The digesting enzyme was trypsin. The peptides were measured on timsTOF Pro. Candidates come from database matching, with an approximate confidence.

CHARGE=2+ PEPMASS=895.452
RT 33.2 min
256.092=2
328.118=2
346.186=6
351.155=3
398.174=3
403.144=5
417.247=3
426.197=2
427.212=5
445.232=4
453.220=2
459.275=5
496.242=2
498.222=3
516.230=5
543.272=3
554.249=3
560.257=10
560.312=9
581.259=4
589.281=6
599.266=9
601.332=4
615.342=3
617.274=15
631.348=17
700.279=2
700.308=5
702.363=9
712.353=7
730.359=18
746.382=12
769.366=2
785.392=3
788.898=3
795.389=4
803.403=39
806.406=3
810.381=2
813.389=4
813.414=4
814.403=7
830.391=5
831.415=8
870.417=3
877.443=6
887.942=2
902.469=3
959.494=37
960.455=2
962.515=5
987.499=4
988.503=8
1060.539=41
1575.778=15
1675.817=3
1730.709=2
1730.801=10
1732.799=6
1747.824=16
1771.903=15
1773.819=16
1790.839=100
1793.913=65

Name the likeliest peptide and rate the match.
ITTEDGITGVGDATLNGR, 0.99

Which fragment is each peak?
* 346.186 = y3
* 459.275 = y4
* 560.312 = y5
* 631.348 = y6
* 746.382 = y7
* 803.403 = y8
* 902.469 = y9
* 959.494 = y10
* 1060.539 = y11
* 1575.778 = y16
* 445.232 = b4
* 560.257 = b5
* 617.274 = b6
* 730.359 = b7
* 831.415 = b8
* 987.499 = b10
* 785.392 = y8-H2O
* 830.391 = y17-NH3(2+)
* 427.212 = b4-H2O
* 599.266 = b6-H2O
* 712.353 = b7-H2O
* 813.389 = b8-H2O
* 870.417 = b9-H2O
* 589.281 = a6
* 702.363 = a7
* 403.144 = internal-TEDG

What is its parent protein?
D-mannonate dehydratase CC0532 (CC_0532, Q9AAR4), residues 23 to 40.

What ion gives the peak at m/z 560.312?
m/z 560.312 is identified as y5, representing the last 5 residues (TLNGR), charge 1+.

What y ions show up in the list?
y3, y4, y5, y6, y7, y8, y9, y10, y11 and y16.